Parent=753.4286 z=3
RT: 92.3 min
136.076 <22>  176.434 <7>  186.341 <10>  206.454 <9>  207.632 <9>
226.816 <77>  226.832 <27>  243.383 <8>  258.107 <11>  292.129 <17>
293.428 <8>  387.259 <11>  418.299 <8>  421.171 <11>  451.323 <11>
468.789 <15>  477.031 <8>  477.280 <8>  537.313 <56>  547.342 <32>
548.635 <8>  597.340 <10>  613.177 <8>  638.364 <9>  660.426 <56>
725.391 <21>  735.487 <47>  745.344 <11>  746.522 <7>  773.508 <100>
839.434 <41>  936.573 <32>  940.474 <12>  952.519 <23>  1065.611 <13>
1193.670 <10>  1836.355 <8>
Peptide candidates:
1) (tmtpro)-LEIIYQELINSTPPAPR | 0.99
PTMs: a TMTpro tag on the N-terminus; Bond coverage: 11 of 16; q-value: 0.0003; Observed mass: 2257.264 Da; Order taken from the database: Q6-E7, P13-R17
Peak labels: b_4 773.508 | b_3 660.426 | y_5 537.313 | y_8 839.434 | b_5 936.573 | b_2 547.342 | y_9 952.519 | imm(Y) 136.076 | y_7 725.391 | internal YQ 292.129 | y_10 1065.611 | internal QE 258.107 | internal YQE 421.171 | b_7 1193.670 | y_6 638.364 | b_1 418.299

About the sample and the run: Proteolysis: trypsin. The mass spectrometer was Orbitrap Fusion Lumos.